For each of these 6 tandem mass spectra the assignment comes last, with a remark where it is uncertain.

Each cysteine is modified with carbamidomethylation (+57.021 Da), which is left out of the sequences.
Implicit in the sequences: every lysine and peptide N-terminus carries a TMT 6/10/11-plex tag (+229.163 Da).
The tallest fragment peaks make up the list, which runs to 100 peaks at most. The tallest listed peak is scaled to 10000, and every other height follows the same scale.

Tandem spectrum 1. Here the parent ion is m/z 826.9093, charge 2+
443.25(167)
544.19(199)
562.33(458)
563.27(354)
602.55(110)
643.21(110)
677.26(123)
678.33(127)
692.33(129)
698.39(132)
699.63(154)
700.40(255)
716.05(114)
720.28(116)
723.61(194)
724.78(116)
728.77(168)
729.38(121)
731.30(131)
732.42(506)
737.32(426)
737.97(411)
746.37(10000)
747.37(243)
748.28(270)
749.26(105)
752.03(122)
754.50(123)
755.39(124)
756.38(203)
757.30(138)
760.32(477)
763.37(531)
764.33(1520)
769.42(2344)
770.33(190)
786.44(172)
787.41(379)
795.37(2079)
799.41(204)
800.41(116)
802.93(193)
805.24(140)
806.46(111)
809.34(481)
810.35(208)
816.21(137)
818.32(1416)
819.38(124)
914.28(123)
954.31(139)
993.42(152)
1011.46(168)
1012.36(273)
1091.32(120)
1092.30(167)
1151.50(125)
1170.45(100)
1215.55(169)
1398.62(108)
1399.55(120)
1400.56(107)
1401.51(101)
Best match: unidentified

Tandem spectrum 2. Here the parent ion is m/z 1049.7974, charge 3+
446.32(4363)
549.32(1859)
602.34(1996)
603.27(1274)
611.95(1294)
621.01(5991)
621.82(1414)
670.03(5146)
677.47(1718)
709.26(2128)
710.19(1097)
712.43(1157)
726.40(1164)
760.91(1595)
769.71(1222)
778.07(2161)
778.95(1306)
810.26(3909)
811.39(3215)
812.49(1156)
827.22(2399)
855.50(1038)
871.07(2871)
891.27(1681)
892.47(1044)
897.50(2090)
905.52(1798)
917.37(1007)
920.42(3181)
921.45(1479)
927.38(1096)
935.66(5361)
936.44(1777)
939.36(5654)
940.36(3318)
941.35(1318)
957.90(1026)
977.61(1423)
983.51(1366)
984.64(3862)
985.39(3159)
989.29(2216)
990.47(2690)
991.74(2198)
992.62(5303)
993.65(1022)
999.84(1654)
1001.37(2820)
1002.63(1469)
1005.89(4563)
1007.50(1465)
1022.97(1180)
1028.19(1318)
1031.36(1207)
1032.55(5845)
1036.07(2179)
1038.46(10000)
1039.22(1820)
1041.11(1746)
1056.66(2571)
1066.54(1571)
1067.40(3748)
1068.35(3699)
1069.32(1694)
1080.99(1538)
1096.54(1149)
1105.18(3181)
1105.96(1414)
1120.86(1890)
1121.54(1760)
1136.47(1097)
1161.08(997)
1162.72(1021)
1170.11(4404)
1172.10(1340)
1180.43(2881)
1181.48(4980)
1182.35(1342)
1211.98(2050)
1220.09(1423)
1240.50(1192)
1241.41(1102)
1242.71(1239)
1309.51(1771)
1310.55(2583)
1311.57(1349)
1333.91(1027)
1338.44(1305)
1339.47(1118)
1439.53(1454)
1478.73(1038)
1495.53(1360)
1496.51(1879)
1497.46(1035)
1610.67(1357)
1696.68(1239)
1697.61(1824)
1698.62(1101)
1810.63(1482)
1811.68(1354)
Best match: RFSS(ph)SDFSDLSNGEELQETCSSSLR
Confidence: 40%
Not ruled out: RFSSS(ph)DFSDLSNGEELQETCSSSLR (confidence 40%); RFS(ph)SSDFSDLSNGEELQETCSSSLR (confidence 15%)
Same sequence; the site is what is uncertain.
Peak identities for the leading candidate:
m/z 446.32: b6-H3PO4^2+
m/z 549.32: y5
m/z 602.34: b3-H2O
m/z 621.01: b9-H3PO4^2+
m/z 670.03: b9^2+
m/z 677.47: b10-H3PO4^2+
m/z 709.26: y6
m/z 710.19: y6 M+1
m/z 726.40: b10^2+
m/z 769.71: b11^2+
m/z 778.07: b12-H3PO4^2+
m/z 810.26: y7
m/z 855.50: b13^2+
m/z 871.07: b14-H3PO4^2+
m/z 905.52: y16^2+
m/z 935.66: b15-H3PO4^2+
m/z 939.36: y8
m/z 940.36: y8 M+1
m/z 984.64: b15^2+
m/z 989.29: b6
m/z 1038.46: b7-H3PO4
m/z 1041.11: b16^2+
m/z 1067.40: y9
m/z 1105.18: b17^2+
m/z 1136.47: b7
m/z 1180.43: y10
m/z 1181.48: y21^2+
m/z 1220.09: b19^2+
m/z 1240.50: b9-H3PO4
m/z 1241.41: b9-H3PO4 M+1
m/z 1309.51: y11
m/z 1338.44: b9
m/z 1339.47: b9 M+1
m/z 1495.53: y13
m/z 1696.68: y15

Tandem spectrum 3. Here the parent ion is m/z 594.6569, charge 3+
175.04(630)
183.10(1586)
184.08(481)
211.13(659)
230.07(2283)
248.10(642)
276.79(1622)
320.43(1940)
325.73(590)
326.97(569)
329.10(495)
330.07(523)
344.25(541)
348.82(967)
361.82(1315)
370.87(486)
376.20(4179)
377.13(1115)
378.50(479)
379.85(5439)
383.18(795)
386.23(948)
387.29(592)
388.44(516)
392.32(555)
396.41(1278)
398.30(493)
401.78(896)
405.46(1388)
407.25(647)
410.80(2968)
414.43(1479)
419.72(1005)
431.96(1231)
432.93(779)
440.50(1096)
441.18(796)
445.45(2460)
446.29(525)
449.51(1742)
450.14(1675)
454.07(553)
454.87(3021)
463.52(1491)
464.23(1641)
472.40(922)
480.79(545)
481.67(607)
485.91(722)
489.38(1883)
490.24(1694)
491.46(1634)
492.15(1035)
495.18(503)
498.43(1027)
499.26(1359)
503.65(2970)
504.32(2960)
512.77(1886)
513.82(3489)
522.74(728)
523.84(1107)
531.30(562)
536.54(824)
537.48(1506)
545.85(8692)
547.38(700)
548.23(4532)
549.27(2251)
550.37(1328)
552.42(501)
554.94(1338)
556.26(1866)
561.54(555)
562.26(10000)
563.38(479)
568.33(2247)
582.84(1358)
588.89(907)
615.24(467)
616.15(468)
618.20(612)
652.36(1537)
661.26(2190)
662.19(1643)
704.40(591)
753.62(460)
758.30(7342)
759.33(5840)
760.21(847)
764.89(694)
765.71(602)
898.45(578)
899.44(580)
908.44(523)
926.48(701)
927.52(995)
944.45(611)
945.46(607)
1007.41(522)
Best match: RPS(ph)STSVPLGDK
Confidence: 85%
Not ruled out: RPSS(ph)TSVPLGDK (confidence 5%); RPSST(ph)SVPLGDK (confidence 5%)
Same sequence; the site is what is uncertain.
Peak identities for the leading candidate:
m/z 276.79: b3-H3PO4^2+
m/z 320.43: b4-H3PO4^2+
m/z 376.20: y1
m/z 377.13: y1 M+1
m/z 379.85: y5^2+
m/z 386.23: b1
m/z 414.43: b6-H3PO4^2+
m/z 419.72: b5^2+
m/z 512.77: b7^2+
m/z 548.23: y3
m/z 562.26: precursor-H3PO4^3+
m/z 588.89: precursor-H2O^3+
m/z 661.26: y4
m/z 758.30: y5
m/z 944.45: y7

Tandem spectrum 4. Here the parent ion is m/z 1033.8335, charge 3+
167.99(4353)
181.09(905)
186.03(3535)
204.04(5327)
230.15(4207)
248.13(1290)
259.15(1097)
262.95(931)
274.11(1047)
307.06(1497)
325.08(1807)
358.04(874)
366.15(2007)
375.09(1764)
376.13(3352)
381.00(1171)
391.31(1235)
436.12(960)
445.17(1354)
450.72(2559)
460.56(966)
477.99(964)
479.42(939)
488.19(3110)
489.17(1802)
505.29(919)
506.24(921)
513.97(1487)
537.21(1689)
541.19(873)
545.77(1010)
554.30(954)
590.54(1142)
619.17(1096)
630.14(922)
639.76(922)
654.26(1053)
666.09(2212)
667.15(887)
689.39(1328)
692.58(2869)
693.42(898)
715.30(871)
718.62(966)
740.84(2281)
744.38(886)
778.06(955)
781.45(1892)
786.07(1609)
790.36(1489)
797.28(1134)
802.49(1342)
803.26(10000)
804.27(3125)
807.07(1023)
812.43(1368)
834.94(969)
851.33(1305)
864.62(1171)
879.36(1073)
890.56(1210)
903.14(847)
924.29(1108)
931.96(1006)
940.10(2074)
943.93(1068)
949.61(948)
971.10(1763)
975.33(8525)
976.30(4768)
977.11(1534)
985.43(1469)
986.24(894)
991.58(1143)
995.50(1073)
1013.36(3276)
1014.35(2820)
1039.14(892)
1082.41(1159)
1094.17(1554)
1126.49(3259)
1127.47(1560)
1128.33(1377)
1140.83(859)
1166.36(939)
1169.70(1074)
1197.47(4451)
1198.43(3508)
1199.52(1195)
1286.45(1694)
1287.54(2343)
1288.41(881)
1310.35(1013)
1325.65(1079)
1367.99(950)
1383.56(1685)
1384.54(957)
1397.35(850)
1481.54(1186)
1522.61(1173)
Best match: none found

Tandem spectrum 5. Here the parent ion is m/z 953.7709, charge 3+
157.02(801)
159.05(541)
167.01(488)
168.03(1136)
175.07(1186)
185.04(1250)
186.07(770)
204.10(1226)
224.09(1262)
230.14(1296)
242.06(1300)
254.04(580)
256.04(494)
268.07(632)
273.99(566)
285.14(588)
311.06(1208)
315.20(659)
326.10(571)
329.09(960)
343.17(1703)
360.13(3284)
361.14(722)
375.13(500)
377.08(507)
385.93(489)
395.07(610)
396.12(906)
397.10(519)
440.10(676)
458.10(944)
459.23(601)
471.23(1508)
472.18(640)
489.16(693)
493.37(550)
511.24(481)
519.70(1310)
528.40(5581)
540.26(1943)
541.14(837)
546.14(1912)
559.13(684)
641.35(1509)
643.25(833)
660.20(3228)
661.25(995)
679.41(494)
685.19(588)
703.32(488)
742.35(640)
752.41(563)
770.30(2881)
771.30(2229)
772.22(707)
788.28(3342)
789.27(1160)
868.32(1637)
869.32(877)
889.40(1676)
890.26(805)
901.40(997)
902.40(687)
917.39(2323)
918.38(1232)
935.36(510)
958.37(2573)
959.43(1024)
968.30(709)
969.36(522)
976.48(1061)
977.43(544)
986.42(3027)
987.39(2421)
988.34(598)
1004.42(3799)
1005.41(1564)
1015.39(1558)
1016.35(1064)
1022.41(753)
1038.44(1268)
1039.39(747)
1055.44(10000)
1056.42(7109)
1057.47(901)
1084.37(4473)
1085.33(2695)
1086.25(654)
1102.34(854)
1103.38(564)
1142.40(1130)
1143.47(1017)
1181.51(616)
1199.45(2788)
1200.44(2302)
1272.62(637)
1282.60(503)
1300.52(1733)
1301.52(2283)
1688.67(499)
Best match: LQS(ph)TEFSPSGSETGSPGLQNGEGQR
Confidence: 80%
Not ruled out: LQST(ph)EFSPSGSETGSPGLQNGEGQR (confidence 20%)
Same sequence; the site is what is uncertain.
Peak identities for the leading candidate:
m/z 157.02: y1-H2O
m/z 175.07: y1
m/z 285.14: y2-H2O
m/z 315.20: a1
m/z 343.17: b1
m/z 360.13: y3
m/z 361.14: y3 M+1
m/z 471.23: b2
m/z 489.16: y4
m/z 528.40: y10^2+
m/z 540.26: b3-H3PO4
m/z 541.14: b3-H3PO4 M+1
m/z 546.14: y5
m/z 641.35: b4-H3PO4
m/z 643.25: y6-NH3
m/z 660.20: y6
m/z 661.25: y6 M+1
m/z 770.30: b5-H3PO4 or y7-H2O
m/z 788.28: y7
m/z 789.27: y7 M+1
m/z 868.32: b5
m/z 869.32: b5 M+1
m/z 901.40: y8
m/z 917.39: b6-H3PO4
m/z 918.38: b6-H3PO4 M+1
m/z 958.37: y9
m/z 959.43: y9 M+1
m/z 1004.42: b7-H3PO4
m/z 1005.41: b7-H3PO4 M+1
m/z 1015.39: b6
m/z 1016.35: b6 M+1
m/z 1038.44: y10-NH3
m/z 1039.39: y10-NH3 M+1
m/z 1055.44: y10
m/z 1056.42: y10 M+1
m/z 1084.37: b7-H2O
m/z 1085.33: b7-H2O M+1
m/z 1102.34: b7
m/z 1103.38: b7 M+1
m/z 1142.40: y11
m/z 1143.47: y11 M+1
m/z 1199.45: y12 or b8
m/z 1282.60: y13-H2O
m/z 1300.52: y13

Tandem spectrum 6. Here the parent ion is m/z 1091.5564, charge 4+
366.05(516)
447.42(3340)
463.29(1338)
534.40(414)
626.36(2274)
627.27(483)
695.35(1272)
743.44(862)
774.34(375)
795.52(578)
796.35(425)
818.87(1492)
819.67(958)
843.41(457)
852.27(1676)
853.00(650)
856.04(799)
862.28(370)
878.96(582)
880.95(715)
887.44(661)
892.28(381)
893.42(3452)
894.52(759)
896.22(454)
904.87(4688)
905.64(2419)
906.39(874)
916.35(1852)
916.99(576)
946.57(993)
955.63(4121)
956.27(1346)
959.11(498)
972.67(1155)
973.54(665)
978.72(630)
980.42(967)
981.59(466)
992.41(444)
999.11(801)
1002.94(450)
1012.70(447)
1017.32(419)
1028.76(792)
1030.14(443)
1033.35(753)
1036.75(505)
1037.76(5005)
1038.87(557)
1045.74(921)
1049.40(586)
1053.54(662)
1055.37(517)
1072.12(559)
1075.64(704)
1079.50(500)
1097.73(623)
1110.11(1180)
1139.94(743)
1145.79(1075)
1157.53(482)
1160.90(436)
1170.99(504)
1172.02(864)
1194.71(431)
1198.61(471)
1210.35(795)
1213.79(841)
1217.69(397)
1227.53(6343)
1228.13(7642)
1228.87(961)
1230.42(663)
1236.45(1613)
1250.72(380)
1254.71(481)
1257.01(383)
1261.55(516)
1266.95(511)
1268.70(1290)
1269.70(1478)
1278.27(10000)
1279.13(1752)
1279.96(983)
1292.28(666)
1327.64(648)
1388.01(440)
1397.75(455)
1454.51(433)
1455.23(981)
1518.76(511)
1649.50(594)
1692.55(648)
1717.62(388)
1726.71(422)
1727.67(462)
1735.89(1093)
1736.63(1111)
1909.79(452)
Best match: KLDDQSEDEALELEGPLITPGSGS(ph)IYSSPGLYSK
Confidence: 50%
Not ruled out: KLDDQSEDEALELEGPLITPGS(ph)GSIYSSPGLYSK (confidence 35%); KLDDQSEDEALELEGPLITPGSGSIYS(ph)SPGLYSK (confidence 5%)
Same sequence; the site is what is uncertain.
Peak identities for the leading candidate:
m/z 447.42: y6^2+
m/z 463.29: y2
m/z 534.40: y8^2+
m/z 626.36: y3
m/z 627.27: y3 M+1
m/z 695.35: b8^2+
m/z 795.52: b10^2+
m/z 852.27: b11^2+
m/z 856.04: y15-H3PO4^2+
m/z 893.42: y6
m/z 894.52: y6 M+1
m/z 904.87: y15^2+
m/z 906.39: y16-H3PO4^2+
m/z 916.35: b12^2+
m/z 955.63: y16^2+
m/z 980.42: y7
m/z 981.59: y7 M+1
m/z 1037.76: b14^2+
m/z 1145.79: y20^2+ or b6
m/z 1210.35: y21^2+
m/z 1217.69: y22-H3PO4^2+
m/z 1228.13: b18^2+
m/z 1278.27: b19^2+
m/z 1518.76: b9
m/z 1692.55: b27^2+
m/z 1735.89: b28^2+
m/z 1909.79: y16

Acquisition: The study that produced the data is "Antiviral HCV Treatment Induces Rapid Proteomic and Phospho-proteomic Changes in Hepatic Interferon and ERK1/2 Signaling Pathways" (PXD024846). The sample under study is from Homo sapiens. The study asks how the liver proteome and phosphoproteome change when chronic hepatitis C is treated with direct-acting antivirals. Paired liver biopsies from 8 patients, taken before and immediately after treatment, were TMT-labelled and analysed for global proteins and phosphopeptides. Mass spectrometer: Orbitrap Fusion. Fragments were measured at unit resolution, so match them within 0.5 m/z.